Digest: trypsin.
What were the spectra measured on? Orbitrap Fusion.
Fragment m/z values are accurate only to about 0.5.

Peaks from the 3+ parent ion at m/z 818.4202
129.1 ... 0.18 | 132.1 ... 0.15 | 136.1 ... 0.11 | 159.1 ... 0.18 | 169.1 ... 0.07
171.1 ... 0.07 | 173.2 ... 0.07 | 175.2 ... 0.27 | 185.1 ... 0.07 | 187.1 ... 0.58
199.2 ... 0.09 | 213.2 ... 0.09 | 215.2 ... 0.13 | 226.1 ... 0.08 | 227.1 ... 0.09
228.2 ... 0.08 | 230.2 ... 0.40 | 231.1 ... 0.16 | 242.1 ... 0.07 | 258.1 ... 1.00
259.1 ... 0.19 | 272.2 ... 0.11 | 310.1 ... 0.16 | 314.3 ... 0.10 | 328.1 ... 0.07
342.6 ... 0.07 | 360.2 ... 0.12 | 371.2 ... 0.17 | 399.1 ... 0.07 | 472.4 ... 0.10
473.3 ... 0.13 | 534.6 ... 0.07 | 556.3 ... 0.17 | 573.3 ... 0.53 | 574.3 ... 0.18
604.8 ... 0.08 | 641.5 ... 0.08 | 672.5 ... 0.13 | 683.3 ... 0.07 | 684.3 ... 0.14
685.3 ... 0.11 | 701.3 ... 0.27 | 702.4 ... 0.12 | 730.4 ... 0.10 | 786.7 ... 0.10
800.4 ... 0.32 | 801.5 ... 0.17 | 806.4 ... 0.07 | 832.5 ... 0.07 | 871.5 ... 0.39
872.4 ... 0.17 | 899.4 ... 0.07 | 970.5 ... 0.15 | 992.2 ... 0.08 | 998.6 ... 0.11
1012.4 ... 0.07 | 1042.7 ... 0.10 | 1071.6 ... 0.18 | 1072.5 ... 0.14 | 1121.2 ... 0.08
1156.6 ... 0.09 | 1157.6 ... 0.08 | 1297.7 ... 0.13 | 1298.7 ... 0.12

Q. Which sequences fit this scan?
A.
* AWITEELKANPETVAVQPWDR 99%

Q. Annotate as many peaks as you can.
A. 175.2 [y1+] | 573.3 [y4+] | 701.3 [y5+] | 800.4 [y6+] | 871.5 [y7+] | 970.5 [y8+] | 1071.6 [y9+] | 1297.7 [y11+] | 806.4 [y14++] | 258.1 [b2+] | 371.2 [b3+] | 472.4 [b4+] | 730.4 [b6+] | 1156.6 [b10+] | 272.2 [y2-H2O+] | 556.3 [y4-NH3+] | 684.3 [y5-NH3+] | 230.2 [a2+] | 159.1 [W immonium] | 574.3 [y4+ iso1] | 801.5 [y6+ iso1] | 872.4 [y7+ iso1] | 1072.5 [y9+ iso1] | 1157.6 [b10+ iso1] | 1298.7 [y11+ iso1]

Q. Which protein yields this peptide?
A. 3-hydroxyacyl-CoA dehydrogenase (MSMEG_5720, A0R465), residues 203 to 223.

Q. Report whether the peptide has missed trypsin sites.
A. 1 found, after K8.

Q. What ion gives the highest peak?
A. m/z 258.1 corresponds to b2+, i.e. the first 2 residues (AW), charge 1+.

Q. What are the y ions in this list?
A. y1, y4, y5, y6, y7, y8, y9, y11 and y14.